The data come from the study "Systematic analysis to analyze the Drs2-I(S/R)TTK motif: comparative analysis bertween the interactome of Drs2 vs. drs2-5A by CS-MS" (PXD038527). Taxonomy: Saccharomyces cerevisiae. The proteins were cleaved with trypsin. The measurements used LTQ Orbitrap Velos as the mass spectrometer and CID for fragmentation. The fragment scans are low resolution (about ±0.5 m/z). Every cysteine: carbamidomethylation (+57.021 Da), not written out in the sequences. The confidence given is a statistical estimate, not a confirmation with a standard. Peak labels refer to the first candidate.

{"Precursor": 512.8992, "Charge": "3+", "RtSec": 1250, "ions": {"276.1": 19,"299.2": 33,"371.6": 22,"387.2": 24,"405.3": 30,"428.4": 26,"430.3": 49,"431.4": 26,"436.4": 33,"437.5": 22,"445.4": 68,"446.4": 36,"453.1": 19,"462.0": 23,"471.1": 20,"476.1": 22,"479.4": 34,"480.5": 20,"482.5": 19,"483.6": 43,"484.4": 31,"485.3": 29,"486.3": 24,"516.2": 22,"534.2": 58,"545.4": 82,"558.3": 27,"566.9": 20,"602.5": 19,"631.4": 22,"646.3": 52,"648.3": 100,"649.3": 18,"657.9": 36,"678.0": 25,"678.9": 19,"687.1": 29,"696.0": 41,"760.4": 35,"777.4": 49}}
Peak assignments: y2 +EK = 276.1, y3 +E = 405.3, y4 +E = 534.2, y5 +N = 648.3, y6 +E = 777.4, b3 +KAV = 299.2, b4 +M = 430.3, b5 +D = 545.4, b6 +T = 646.3, b7 +N = 760.4, b8++ +E = 445.4, b10++ +NE = 566.9, b11++ +E = 631.4, b12++ +E = 696.0, y3-H2O = 387.2, y4-H2O = 516.2, y5 isotope = 649.3
ID: KAVMDTNENEEEK
Confidence: confident
Alternative assignments: none found
Chemical formula: C61H101N17O27S; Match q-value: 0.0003; Source protein: Flavin carrier protein 2 (FLC2, P39719); Location: 650-662; Neutral mass: 1535.676 Da; Order taken from the database: K1-V3